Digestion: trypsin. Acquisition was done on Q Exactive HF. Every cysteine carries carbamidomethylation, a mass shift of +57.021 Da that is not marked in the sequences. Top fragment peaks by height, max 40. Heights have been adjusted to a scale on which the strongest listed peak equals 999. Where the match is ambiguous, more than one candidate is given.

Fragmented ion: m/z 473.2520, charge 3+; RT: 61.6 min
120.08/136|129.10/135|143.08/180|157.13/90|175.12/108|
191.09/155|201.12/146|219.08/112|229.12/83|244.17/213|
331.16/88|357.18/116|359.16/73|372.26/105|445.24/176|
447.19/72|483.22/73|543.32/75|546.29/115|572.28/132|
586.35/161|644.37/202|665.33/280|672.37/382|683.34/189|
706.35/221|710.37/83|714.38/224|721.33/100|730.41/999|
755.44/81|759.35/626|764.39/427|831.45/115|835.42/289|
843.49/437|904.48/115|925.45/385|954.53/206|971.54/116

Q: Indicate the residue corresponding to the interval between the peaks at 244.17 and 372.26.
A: The spacing comes out at 128.09. That corresponds to lysine (K), residue mass 128.09.

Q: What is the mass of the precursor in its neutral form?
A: 1416.734 Da, i.e. (m/z − 1.00728) × 3.

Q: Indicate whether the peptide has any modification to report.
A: None to report.

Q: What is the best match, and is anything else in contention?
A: SMVEQLGSDVKPK (near certain)

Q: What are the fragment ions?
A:
* 730.41 = y7
* 843.49 = y8
* 244.17 = y2
* 954.53 = y9-NH3
* 586.35 = y5
* 191.09 = a2
* 129.10 = y1-H2O
* 971.54 = y9
* 357.18 = int VEQ
* 219.08 = b2
* 372.26 = y3
* 359.16 = int GSDV
* 447.19 = b4

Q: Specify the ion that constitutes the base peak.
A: The identity of the m/z 730.41 peak is y7: the last 7 residues (GSDVKPK), charge 1+.

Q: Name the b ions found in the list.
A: b2 and b4.